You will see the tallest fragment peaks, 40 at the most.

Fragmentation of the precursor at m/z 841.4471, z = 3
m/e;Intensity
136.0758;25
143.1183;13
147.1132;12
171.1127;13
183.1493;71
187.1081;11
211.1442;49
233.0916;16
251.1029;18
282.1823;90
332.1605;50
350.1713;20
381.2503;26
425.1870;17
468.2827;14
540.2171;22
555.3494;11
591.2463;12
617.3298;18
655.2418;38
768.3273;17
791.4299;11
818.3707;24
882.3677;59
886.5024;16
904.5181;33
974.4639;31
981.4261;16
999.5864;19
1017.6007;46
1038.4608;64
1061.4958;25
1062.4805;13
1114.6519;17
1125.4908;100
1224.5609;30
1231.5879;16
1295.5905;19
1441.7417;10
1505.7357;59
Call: YSVLTAVGLLPIAVSGVNIDDMM(ox)K (possible, 55%); alternatively YSVLTAVGLLPIAVSGVNIDDM(ox)MK (possible, 45%)
The doubt is over which residue is modified.
Neutral mass: 2521.319 Da
Assignments (best match):
  136.0758 Imm-Y
  143.1183 internal AV-CO
  147.1132 y1
  171.1127 internal AV
  183.1493 internal LP-CO
  187.1081 internal SV
  211.1442 internal LP
  233.0916 b2-H2O
  251.1029 b2
  282.1823 internal PIA
  332.1605 b3-H2O
  350.1713 b3
  381.2503 internal GLLP
  425.1870 y3
  468.2827 internal PIAVS
  540.2171 y4
  591.2463 y5-CH4SO
  617.3298 b6-H2O
  655.2418 y5
  768.3273 y6
  791.4299 b8
  818.3707 y7-CH4SO
  882.3677 y7
  886.5024 b9-H2O
  904.5181 b9
  974.4639 y9-CH4SO
  999.5864 b10-H2O
  1017.6007 b10
  1038.4608 y9
  1061.4958 y10-CH4SO
  1114.6519 b11
  1125.4908 y10
  1224.5609 y11
  1295.5905 y12
  1441.7417 y14-CH4SO
  1505.7357 y14

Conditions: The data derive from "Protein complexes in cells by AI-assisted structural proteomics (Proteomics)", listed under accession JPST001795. The biological source of the sample is Bacillus subtilis subsp. subtilis str. 168. In-cell crosslinking mass spectrometry (DSSO crosslinker) and co-fractionation mass spectrometry were combined to identify protein–protein interactions in Bacillus subtilis 168. The interactions were then modelled with AlphaFold-Multimer. A whole-cell label-free proteome of untreated cells was used to estimate protein abundance. Protein cleavage by trypsin. Data acquired on Q Exactive.